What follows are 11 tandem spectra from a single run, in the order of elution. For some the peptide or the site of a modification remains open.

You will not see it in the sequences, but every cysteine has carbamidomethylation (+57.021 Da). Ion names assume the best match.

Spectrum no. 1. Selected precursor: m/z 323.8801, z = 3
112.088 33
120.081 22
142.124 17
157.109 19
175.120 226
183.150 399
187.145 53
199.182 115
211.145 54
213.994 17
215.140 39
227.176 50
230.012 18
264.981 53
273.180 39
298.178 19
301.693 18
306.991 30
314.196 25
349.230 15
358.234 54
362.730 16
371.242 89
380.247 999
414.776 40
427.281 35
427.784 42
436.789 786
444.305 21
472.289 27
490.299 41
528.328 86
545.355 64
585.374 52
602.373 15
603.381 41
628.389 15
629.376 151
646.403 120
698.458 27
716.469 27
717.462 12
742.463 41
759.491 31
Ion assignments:
m/z 175.120: y(1) +R
m/z 444.305: y(3) +IR
m/z 545.355: y(4) +T
m/z 273.180: y(4)^2
m/z 646.403: y(5) +T
m/z 759.491: y(6) +L
m/z 380.247: y(6)^2
m/z 436.789: y(7)^2 +I
m/z 211.145: b(2) +PI
m/z 157.109: y(1)-18
m/z 314.196: y(2)-17
m/z 427.281: y(3)-17
m/z 528.328: y(4)-17
m/z 628.389: y(5)-18
m/z 629.376: y(5)-17
m/z 742.463: y(6)-17
m/z 371.242: y(6)-18^2
m/z 427.784: y(7)-18^2
m/z 183.150: a(2)
m/z 187.145: int(LT-28)
m/z 199.182: int(IL-28)
m/z 215.140: int(LT)
m/z 227.176: int(IL)
m/z 472.289: int(TTIR)
m/z 112.088: Imm-R-17
Hits:
#1 PILTTIRR (99%)
Matched intensity: 87%
Bonds covered: 6 of 7
Neutral mass: 968.618 Da
Order taken from the database: I6-R7

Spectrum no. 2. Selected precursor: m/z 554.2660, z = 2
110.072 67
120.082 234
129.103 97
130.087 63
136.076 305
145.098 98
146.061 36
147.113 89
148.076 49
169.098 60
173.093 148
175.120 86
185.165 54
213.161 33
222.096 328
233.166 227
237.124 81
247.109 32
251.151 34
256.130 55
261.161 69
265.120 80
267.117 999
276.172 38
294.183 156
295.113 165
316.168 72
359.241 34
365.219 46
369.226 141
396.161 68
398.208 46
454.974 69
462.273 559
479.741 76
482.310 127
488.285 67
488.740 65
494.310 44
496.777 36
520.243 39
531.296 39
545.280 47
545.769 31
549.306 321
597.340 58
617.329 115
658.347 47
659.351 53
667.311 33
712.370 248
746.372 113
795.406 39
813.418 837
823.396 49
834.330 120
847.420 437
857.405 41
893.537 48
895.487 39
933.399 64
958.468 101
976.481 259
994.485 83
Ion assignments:
m/z 147.113: y(1) +K
m/z 294.183: y(2) +F
m/z 365.219: y(3) +A
m/z 462.273: y(4) +P
m/z 549.306: y(5) +S
m/z 712.370: y(6) +Y
m/z 813.418: y(7) +T
m/z 976.481: y(8) +Y
m/z 488.740: y(8)^2
m/z 295.113: b(2) +MY
m/z 396.161: b(3) +T
m/z 129.103: y(1)-18
m/z 130.087: y(1)-17
m/z 276.172: y(2)-18
m/z 531.296: y(5)-18
m/z 795.406: y(7)-18
m/z 398.208: y(7)-18^2
m/z 958.468: y(8)-18
m/z 479.741: y(8)-18^2
m/z 267.117: a(2)
m/z 169.098: int(PA)
m/z 237.124: int(YT-28)
m/z 247.109: int(YT-18)
m/z 256.130: int(SPA)
m/z 265.120: int(YT)
m/z 316.168: int(PAF)
m/z 120.082: Imm-F
m/z 136.076: Imm-Y
Hits:
#1 MYTYSPAFK (99%)
Matched intensity: 62%
Bonds covered: 8 of 8
Neutral mass: 1106.517 Da
Order taken from the database: none

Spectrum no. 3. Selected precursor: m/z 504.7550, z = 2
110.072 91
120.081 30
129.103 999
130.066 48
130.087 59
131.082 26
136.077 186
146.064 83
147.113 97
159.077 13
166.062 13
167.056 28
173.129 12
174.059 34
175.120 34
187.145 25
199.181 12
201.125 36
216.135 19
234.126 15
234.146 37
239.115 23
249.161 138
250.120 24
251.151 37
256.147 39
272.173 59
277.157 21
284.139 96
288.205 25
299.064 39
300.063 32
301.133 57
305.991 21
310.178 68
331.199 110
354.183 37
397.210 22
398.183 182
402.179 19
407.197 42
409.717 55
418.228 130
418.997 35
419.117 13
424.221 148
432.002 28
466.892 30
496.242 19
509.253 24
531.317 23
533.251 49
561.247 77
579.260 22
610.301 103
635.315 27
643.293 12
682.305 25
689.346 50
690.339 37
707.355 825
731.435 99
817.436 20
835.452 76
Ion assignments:
m/z 147.113: y(1) +K
m/z 310.178: y(2) +Y
m/z 424.221: y(3) +N
m/z 610.301: y(4) +W
m/z 707.355: y(5) +P
m/z 354.183: y(5)^2
m/z 835.452: y(6) +K
m/z 418.228: y(6)^2
m/z 174.059: b(1) +(ac)-M
m/z 129.103: y(1)-18
m/z 130.087: y(1)-17
m/z 407.197: y(3)-17
m/z 409.717: y(6)-17^2
m/z 682.305: b(5)-17
m/z 146.064: a(1)
m/z 496.242: parent-17^2
m/z 256.147: int(PW-28)
m/z 284.139: int(PW)
m/z 301.133: int(WN)
m/z 398.183: int(PWN)
m/z 561.247: int(PWNY)
m/z 136.077: Imm-Y
Hits:
#1 (ac)-MKPWNYK (99%)
Matched intensity: 70%
Bonds covered: 6 of 6
Neutral mass: 1007.495 Da
Order taken from the database: none

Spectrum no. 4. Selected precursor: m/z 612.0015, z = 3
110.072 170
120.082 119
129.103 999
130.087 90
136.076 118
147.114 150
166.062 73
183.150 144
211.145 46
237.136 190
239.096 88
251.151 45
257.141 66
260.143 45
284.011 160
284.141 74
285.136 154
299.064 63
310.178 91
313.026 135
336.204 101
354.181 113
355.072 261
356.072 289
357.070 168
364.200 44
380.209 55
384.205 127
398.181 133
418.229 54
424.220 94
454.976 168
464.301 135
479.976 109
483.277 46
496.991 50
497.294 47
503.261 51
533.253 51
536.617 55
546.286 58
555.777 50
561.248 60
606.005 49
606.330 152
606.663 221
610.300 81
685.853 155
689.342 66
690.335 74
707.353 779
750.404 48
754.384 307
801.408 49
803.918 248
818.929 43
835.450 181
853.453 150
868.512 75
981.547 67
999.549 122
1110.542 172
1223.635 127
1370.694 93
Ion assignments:
m/z 147.114: y(1) +K
m/z 310.178: y(2) +Y
m/z 424.220: y(3) +N
m/z 610.300: y(4) +W
m/z 707.353: y(5) +P
m/z 354.181: y(5)^2
m/z 835.450: y(6) +K
m/z 418.229: y(6)^2
m/z 1110.542: y(9) +GSM
m/z 555.777: y(9)^2
m/z 1223.635: y(10) +L
m/z 1370.694: y(11) +F
m/z 685.853: y(11)^2
m/z 754.384: y(12)^2 +H
m/z 503.261: y(12)^3
m/z 803.918: y(13)^2 +V
m/z 853.453: y(14)^2 +V
m/z 464.301: b(4)
m/z 868.512: b(8)
m/z 999.549: b(9) +M
m/z 129.103: y(1)-18
m/z 130.087: y(1)-17
m/z 690.335: y(5)-17
m/z 211.145: b(2)-17
m/z 981.547: b(9)-18
m/z 606.005: parent-18^3
m/z 606.330: parent-17^3
m/z 237.136: int(VH)
m/z 257.141: int(HF-28)
m/z 260.143: int(MK)
m/z 284.141: int(PW)
m/z 285.136: int(HF)
m/z 336.204: int(VVH)
m/z 384.205: int(VHF)
m/z 483.277: int(VVHF)
m/z 561.248: int(PWNY)
m/z 110.072: Imm-H
m/z 120.082: Imm-F
m/z 136.076: Imm-Y
m/z 606.663: parent-17^3 M+1
Hits:
#1 KVVHFLGSMKPWNYK (99%)
Matched intensity: 72%
Bonds covered: 13 of 14
Neutral mass: 1832.983 Da
Order taken from the database: G7-S8

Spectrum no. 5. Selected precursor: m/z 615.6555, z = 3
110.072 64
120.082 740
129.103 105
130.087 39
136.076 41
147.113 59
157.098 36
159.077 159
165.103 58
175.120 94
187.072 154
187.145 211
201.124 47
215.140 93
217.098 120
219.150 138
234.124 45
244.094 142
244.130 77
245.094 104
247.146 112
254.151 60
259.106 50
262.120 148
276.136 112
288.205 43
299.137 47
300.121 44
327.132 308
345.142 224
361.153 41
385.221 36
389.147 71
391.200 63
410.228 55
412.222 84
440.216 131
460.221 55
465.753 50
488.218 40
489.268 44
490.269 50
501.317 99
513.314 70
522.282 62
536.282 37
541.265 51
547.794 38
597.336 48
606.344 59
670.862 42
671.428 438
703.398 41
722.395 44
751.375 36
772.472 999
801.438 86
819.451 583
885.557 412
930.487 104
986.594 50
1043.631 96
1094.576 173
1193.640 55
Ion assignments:
m/z 147.113: y(1) +K
m/z 385.221: y(3) +TH
m/z 522.282: y(4) +H
m/z 722.395: y(6) +SL
m/z 819.451: y(7) +P
m/z 410.228: y(7)^2
m/z 1094.576: y(9) +FQ
m/z 547.794: y(9)^2
m/z 1193.640: y(10) +V
m/z 670.862: y(11)^2 +F
m/z 262.120: b(2) +FN
m/z 751.375: b(7)
m/z 129.103: y(1)-18
m/z 130.087: y(1)-17
m/z 801.438: y(7)-18
m/z 930.487: y(8)-17
m/z 245.094: b(2)-17
m/z 389.147: b(4)-17
m/z 488.218: b(5)-17
m/z 234.124: a(2)
m/z 244.130: int(SGV)
m/z 259.106: int(NSG)
m/z 391.200: int(SGVF)
m/z 460.221: int(FQPS)
m/z 536.282: int(PSLHT)
m/z 110.072: Imm-H
m/z 120.082: Imm-F
Hits:
#1 FNSGVFVFQPSLHTHK (99%)
Matched intensity: 38%
Bonds covered: 9 of 15
Neutral mass: 1843.945 Da
Order taken from the database: F1-N2, S3-V5, F8-Q9, S11-L12, T14-H15

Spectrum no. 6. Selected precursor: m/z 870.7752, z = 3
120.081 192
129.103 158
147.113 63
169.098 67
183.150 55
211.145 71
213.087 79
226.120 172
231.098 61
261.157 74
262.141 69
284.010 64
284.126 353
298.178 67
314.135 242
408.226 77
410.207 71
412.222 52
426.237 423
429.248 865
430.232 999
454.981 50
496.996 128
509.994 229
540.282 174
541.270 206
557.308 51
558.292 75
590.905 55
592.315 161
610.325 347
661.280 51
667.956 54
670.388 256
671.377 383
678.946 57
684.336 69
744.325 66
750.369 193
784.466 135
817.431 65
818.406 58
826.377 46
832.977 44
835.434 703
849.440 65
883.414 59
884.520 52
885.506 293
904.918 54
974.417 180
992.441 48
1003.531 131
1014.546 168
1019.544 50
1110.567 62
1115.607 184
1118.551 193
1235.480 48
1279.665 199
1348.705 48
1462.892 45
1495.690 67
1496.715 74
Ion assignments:
m/z 147.113: y(1) +K
m/z 262.141: y(2) +N(deam)
m/z 430.232: y(4) +PA
m/z 558.292: y(5) +Q
m/z 671.377: y(6) +L
m/z 784.466: y(7) +I
m/z 885.506: y(8) +T
m/z 1014.546: y(9) +E
m/z 1115.607: y(10) +T
m/z 211.145: b(2) +PL
m/z 298.178: b(3) +S
m/z 426.237: b(4) +Q
m/z 610.325: b(6) +PS
m/z 835.434: b(8) +PQ
m/z 1003.531: b(10) +PA
m/z 1118.551: b(11) +D
m/z 129.103: y(1)-18
m/z 412.222: y(4)-18
m/z 541.270: y(5)-17
m/z 408.226: b(4)-18
m/z 592.315: b(6)-18
m/z 817.431: b(8)-18
m/z 818.406: b(8)-17
m/z 183.150: a(2)
m/z 169.098: int(PA)
m/z 213.087: int(TE-18)
m/z 226.120: int(QP)
m/z 231.098: int(TE)
m/z 284.126: int(PAD)
m/z 410.207: int(QPSP)
m/z 120.081: Imm-F
Hits:
#1 PLSQPSPQPADFTETETILQPAN(deam)K (80%)
#2 PLSQPSPQPADFTETETILQ(deam)PANK (15%)
Too few site-determining ions to place the modification firmly.
Neutral mass: 2609.304 Da

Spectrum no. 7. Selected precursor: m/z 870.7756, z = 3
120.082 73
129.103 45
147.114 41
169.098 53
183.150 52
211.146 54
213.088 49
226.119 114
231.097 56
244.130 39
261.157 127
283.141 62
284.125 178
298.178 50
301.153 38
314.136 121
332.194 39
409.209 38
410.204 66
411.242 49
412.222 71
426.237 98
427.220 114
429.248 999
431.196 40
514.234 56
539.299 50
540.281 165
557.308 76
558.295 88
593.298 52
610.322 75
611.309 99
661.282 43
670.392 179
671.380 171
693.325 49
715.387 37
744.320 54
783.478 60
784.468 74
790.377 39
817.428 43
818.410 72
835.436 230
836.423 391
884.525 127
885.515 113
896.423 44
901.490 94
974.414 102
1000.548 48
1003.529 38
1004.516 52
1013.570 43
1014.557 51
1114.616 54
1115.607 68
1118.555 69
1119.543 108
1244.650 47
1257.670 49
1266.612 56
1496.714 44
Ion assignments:
m/z 147.114: y(1) +K
m/z 261.157: y(2) +N
m/z 332.194: y(3) +A
m/z 429.248: y(4) +P
m/z 557.308: y(5) +Q
m/z 670.392: y(6) +L
m/z 783.478: y(7) +I
m/z 884.525: y(8) +T
m/z 1013.570: y(9) +E
m/z 1114.616: y(10) +T
m/z 211.146: b(2) +PL
m/z 298.178: b(3) +S
m/z 427.220: b(4) +Q(deam)
m/z 611.309: b(6) +PS
m/z 836.423: b(8) +PQ
m/z 1004.516: b(10) +PA
m/z 1119.543: b(11) +D
m/z 1266.612: b(12) +F
m/z 1496.714: b(14) +TE
m/z 129.103: y(1)-18
m/z 244.130: y(2)-17
m/z 412.222: y(4)-17
m/z 540.281: y(5)-17
m/z 409.209: b(4)-18
m/z 593.298: b(6)-18
m/z 818.410: b(8)-18
m/z 183.150: a(2)
m/z 169.098: int(PA)
m/z 213.088: int(TE-18)
m/z 226.119: int(PQ)
m/z 231.097: int(TE)
m/z 283.141: int(PAN)
m/z 284.125: int(PAD)
m/z 314.136: int(SQ(deam)P)
m/z 410.204: int(PSPQ)
m/z 431.196: int(PADF)
m/z 120.082: Imm-F
Hits:
#1 PLSQ(deam)PSPQPADFTETETILQPANK (90%)
#2 PLSQPSPQ(deam)PADFTETETILQPANK (10%)
Too few site-determining ions to place the modification firmly.
Matched intensity: 68%
Bonds covered: 18 of 23
Neutral mass: 2609.305 Da
Order taken from the database: P1-L2, P5-S6, P7-Q8, P9-A10, T13-E14

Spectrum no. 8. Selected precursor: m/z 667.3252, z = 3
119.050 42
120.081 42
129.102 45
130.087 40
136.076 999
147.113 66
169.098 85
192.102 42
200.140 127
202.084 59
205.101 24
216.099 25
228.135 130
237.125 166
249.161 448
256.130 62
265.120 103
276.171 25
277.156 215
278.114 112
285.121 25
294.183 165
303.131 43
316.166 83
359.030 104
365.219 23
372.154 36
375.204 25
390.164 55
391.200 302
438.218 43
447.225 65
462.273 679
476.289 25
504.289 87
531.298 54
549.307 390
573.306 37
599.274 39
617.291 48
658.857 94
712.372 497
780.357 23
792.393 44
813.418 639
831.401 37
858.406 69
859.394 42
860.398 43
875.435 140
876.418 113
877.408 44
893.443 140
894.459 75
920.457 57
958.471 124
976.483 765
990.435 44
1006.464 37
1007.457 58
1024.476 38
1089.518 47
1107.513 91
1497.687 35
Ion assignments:
m/z 147.113: y(1) +K
m/z 294.183: y(2) +F
m/z 365.219: y(3) +A
m/z 462.273: y(4) +P
m/z 549.307: y(5) +S
m/z 712.372: y(6) +Y
m/z 813.418: y(7) +T
m/z 976.483: y(8) +Y
m/z 1107.513: y(9) +M
m/z 277.156: b(2) +IY
m/z 391.200: b(3) +N
m/z 504.289: b(4) +L
m/z 792.393: b(7) +SSN
m/z 893.443: b(8) +T
m/z 1024.476: b(9) +M
m/z 129.102: y(1)-18
m/z 130.087: y(1)-17
m/z 276.171: y(2)-18
m/z 531.298: y(5)-18
m/z 958.471: y(8)-18
m/z 1089.518: y(9)-18
m/z 573.306: b(5)-18
m/z 875.435: b(8)-18
m/z 876.418: b(8)-17
m/z 1006.464: b(9)-18
m/z 1007.457: b(9)-17
m/z 249.161: a(2)
m/z 476.289: a(4)
m/z 169.098: int(PA)
m/z 200.140: int(NL-28)
m/z 202.084: int(SN)
m/z 216.099: int(NT)
m/z 228.135: int(NL)
m/z 237.125: int(YT-28)
m/z 256.130: int(SPA)
m/z 265.120: int(YT)
m/z 278.114: int(YN)
m/z 285.121: int(SNT-18)
m/z 303.131: int(SNT)
m/z 316.166: int(PAF)
m/z 390.164: int(SSNT)
m/z 120.081: Imm-F
m/z 136.076: Imm-Y
Hits:
#1 IYNLSSNTMYTYSPAFK (99%)
Matched intensity: 88%
Bonds covered: 13 of 16
Neutral mass: 1998.954 Da
Order taken from the database: I1-Y2, S5-N7

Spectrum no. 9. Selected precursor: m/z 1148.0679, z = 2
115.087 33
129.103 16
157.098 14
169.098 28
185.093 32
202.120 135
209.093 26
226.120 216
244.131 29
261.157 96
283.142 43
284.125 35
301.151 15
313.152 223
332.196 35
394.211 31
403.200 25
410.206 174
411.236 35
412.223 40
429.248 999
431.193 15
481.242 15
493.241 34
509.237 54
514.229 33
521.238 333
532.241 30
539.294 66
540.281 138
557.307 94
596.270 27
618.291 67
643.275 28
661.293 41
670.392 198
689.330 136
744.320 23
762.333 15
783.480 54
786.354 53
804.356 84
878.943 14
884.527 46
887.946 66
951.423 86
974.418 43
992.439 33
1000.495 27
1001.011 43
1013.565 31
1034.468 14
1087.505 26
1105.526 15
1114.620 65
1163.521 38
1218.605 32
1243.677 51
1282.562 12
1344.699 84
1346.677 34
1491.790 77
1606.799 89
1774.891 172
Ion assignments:
m/z 261.157: y(2) +NK
m/z 332.196: y(3) +A
m/z 429.248: y(4) +P
m/z 557.307: y(5) +Q
m/z 670.392: y(6) +L
m/z 783.480: y(7) +I
m/z 884.527: y(8) +T
m/z 1013.565: y(9) +E
m/z 1114.620: y(10) +T
m/z 1344.699: y(12) +TE
m/z 1491.790: y(13) +F
m/z 1606.799: y(14) +D
m/z 1774.891: y(16) +PA
m/z 887.946: y(16)^2
m/z 1000.495: y(18)^2 +PQ
m/z 209.093: b(2) +(pyro)-QP
m/z 521.238: b(5) +SPQ
m/z 618.291: b(6) +P
m/z 689.330: b(7) +A
m/z 804.356: b(8) +D
m/z 951.423: b(9) +F
m/z 1282.562: b(12) +TET
m/z 129.103: y(1)-18
m/z 244.131: y(2)-17
m/z 411.236: y(4)-18
m/z 412.223: y(4)-17
m/z 540.281: y(5)-17
m/z 878.943: y(16)-18^2
m/z 786.354: b(8)-18
m/z 1034.468: b(10)-18
m/z 1163.521: b(11)-18
m/z 493.241: a(5)
m/z 157.098: int(PS-28)
m/z 169.098: int(PA)
m/z 185.093: int(PS)
m/z 226.120: int(PQ)
m/z 283.142: int(PAN)
m/z 284.125: int(PAD)
m/z 313.152: int(SPQ)
m/z 394.211: int(PQPA)
m/z 410.206: int(PSPQ)
m/z 431.193: int(PADF)
m/z 509.237: int(PQPAD)
m/z 532.241: int(PADFT)
Hits:
#1 (pyro)-QPSPQPADFTETETILQPANK (99%)
Matched intensity: 85%
Bonds covered: 16 of 20
Neutral mass: 2294.121 Da
Order taken from the database: Q1-P2, P4-Q5, T10-E11, N20-K21

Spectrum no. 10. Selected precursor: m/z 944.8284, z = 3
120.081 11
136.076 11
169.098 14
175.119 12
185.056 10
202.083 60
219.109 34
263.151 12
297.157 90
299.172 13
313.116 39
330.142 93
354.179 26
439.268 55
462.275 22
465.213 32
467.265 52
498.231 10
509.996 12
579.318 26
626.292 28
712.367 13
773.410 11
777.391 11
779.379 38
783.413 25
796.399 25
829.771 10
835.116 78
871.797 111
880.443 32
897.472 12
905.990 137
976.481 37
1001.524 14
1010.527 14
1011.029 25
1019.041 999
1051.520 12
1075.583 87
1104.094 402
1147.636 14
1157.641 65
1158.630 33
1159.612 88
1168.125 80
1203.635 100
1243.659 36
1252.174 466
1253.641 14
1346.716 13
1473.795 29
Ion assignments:
m/z 175.119: y(1) +R
m/z 1157.641: y(10)
m/z 579.318: y(10)^2
m/z 905.990: y(16)^2
m/z 1019.041: y(18)^2 +PE
m/z 1075.583: y(19)^2 +L
m/z 1104.094: y(20)^2 +G
m/z 1168.125: y(21)^2 +Q
m/z 1203.635: y(22)^2 +A
m/z 1252.174: y(23)^2 +P
m/z 835.116: y(23)^3
m/z 202.083: b(2) +SN
m/z 330.142: b(3) +Q
m/z 498.231: b(5) +PA
m/z 626.292: b(6) +Q
m/z 796.399: b(8) +GL
m/z 897.472: y(16)-17^2
m/z 1010.527: y(18)-17^2
m/z 1159.612: y(21)-17^2
m/z 1243.659: y(23)-17^2
m/z 185.056: b(2)-17
m/z 313.116: b(3)-17
m/z 779.379: b(8)-17
m/z 169.098: int(PA)
m/z 297.157: int(QPA)
m/z 299.172: int(QGL)
m/z 354.179: int(PAQG)
m/z 467.265: int(PAQGL)
m/z 1011.029: y(18)-17^2 M+1
Hits:
#1 SNQPAQGLPEPTQIVDETLSLPEGRR (90%)
Matched intensity: 85%
Bonds covered: 10 of 25
Neutral mass: 2831.463 Da
Order taken from the database: S1-N2, P9-E10, P11-D16, E17-R25

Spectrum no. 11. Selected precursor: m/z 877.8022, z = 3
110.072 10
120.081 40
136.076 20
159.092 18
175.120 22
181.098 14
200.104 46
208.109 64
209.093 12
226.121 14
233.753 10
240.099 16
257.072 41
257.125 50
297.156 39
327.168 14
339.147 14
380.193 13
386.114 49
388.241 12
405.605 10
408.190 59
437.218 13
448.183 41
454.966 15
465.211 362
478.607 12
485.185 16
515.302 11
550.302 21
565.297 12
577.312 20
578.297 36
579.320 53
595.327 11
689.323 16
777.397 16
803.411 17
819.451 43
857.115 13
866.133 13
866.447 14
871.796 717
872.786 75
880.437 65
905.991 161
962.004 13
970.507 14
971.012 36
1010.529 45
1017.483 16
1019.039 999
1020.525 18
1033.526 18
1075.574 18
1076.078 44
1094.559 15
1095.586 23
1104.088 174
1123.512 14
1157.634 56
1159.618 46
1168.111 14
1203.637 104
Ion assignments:
m/z 175.120: y(1) +R
m/z 388.241: y(3) +GR
m/z 1157.634: y(10)
m/z 579.320: y(10)^2
m/z 905.991: y(16)^2
m/z 970.507: y(17)^2 +E
m/z 1019.039: y(18)^2 +P
m/z 1075.574: y(19)^2 +L
m/z 1104.088: y(20)^2 +G
m/z 1168.111: y(21)^2 +Q
m/z 1203.637: y(22)^2 +A
m/z 226.121: b(2) +QP
m/z 297.156: b(3) +A
m/z 595.327: b(6) +QGL
m/z 962.004: y(17)-17^2
m/z 1010.529: y(18)-17^2
m/z 1095.586: y(20)-17^2
m/z 1159.618: y(21)-17^2
m/z 208.109: b(2)-18
m/z 209.093: b(2)-17
m/z 408.190: b(4)-17
m/z 465.211: b(5)-17
m/z 577.312: b(6)-18
m/z 578.297: b(6)-17
m/z 803.411: b(8)-18
m/z 871.796: parent-18^3
m/z 200.104: int(AQ)
m/z 257.125: int(AQG)
m/z 327.168: int(PTQ)
m/z 1076.078: y(19)^2 M+1
Hits:
#1 QPAQGLPEPTQIVDETLSLPEGRR (90%)
Matched intensity: 81%
Bonds covered: 10 of 23
Neutral mass: 2630.385 Da
Order taken from the database: Q1-P2, P9-D14, E15-E21, G22-R23

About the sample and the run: Biological source: Homo sapiens. Ion dissociation was performed by HCD.